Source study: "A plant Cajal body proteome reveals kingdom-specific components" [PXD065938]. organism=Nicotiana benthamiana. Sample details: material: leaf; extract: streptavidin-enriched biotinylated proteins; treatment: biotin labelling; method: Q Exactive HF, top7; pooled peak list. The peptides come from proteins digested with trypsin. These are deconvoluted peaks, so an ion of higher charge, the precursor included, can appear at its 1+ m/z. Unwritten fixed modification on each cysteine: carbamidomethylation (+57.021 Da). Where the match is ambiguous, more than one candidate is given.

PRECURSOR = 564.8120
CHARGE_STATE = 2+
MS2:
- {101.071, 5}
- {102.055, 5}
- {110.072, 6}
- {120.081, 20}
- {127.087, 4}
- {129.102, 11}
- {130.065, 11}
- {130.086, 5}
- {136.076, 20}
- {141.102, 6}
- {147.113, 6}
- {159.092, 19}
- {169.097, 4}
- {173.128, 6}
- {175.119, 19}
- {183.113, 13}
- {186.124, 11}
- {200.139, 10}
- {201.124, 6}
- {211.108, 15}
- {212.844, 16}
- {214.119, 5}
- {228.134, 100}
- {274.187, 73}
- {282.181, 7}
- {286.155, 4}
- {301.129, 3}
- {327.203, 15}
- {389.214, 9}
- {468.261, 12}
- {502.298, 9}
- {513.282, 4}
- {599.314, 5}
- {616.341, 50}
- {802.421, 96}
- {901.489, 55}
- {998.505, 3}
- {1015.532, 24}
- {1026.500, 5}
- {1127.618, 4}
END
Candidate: INVWNLDVR (prob. 99%)
Mods: none; Calculated monoisotopic mass: 1127.6087 Da; Share of listed intensity explained: 76%; Order not fixed by the main ion series: none
Marked peaks:
y1	175.119
y2	274.187
y3	389.214
y4	502.298
y5	616.341
y6	802.421
y7	901.489
y8	1015.532
b2	228.134
b3	327.203
b4	513.282
y5-NH3	599.314
y8-NH3	998.505
b2-NH3	211.108
a2	200.139
internal NV-CO	186.124
internal NV	214.119
internal VW	286.155
internal WN	301.129
immonium W	159.092